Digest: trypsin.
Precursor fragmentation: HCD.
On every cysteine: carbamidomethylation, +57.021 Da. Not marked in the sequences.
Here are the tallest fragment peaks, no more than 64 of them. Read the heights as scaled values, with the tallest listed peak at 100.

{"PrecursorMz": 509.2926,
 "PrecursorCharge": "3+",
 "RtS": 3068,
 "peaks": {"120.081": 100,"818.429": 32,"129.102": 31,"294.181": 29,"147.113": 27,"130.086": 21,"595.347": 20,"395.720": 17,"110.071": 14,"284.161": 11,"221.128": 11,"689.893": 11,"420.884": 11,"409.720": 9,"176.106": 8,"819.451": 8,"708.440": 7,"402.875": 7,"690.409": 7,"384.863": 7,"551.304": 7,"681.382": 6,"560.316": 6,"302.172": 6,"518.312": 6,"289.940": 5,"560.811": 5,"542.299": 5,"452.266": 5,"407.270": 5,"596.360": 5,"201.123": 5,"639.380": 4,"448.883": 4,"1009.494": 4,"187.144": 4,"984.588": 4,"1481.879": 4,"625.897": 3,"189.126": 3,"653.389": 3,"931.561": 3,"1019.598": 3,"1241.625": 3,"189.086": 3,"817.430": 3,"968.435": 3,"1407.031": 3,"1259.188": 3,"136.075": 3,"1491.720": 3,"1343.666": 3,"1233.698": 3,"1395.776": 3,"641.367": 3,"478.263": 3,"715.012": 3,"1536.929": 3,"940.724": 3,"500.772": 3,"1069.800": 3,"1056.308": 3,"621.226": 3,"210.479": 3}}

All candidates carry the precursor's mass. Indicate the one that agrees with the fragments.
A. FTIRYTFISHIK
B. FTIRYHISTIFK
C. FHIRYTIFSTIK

B fits best. b and y ions matched in the spectrum: 5 for A, 11 for B and 6 for C.

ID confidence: fairly high
Marked peaks:
m/z 110.071: immonium H
m/z 120.081: immonium F
m/z 129.102: y1-H2O
m/z 130.086: y1-NH3
m/z 136.075: immonium Y
m/z 147.113: y1
m/z 189.086: int(ST)
m/z 201.123: int(IS)
m/z 221.128: a2
m/z 284.161: int(IST-H2O)
m/z 294.181: y2
m/z 302.172: int(IST)
m/z 407.270: y3
m/z 409.720: b6++
m/z 500.772: b8-H2O++
m/z 518.312: b4
m/z 551.304: b9-H2O++
m/z 595.347: y5
m/z 639.380: y10++
m/z 681.382: b5
m/z 689.893: y11++
m/z 690.409: y6-H2O
m/z 708.440: y6
m/z 818.429: b6